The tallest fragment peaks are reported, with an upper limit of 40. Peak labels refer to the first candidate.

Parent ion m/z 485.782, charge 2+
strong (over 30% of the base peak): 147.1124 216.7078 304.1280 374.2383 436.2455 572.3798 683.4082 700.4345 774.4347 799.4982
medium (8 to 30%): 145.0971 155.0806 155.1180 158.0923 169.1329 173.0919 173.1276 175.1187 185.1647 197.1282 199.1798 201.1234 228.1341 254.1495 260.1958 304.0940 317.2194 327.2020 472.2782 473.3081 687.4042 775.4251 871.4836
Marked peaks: 147.1124: y(1) | 169.1329: a(2) | 197.1282: b(2) | 260.1958: y(2) | 436.2455: y(8)++ | 687.4042: y(6) | 774.4347: y(7) | 871.4836: y(8)
Shortlist:
1. VPSGLQELK	99%
Elemental formula: C43H75N11O14
Monoisotopic mass: 969.5495 Da
Explained intensity: 23%
Observed mass: 969.549 Da
Further peaks fit a co-eluting peptide: ATVQVVGGLK, charge 2, m/z 486.30; its peaks: 173.0919: b(2) | 317.2194: y(3) | 374.2383: y(4) | 473.3081: y(5) | 700.4345: y(7) | 799.4982: y(8)

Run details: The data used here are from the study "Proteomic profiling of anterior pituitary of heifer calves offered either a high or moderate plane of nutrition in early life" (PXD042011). The sample material stems from Bos taurus. Experimental condition: material: anterior pituitary; time: 21 weeks of age. Cleavage enzyme: trypsin. Data were collected with HCD fragmentation on Q Exactive HF.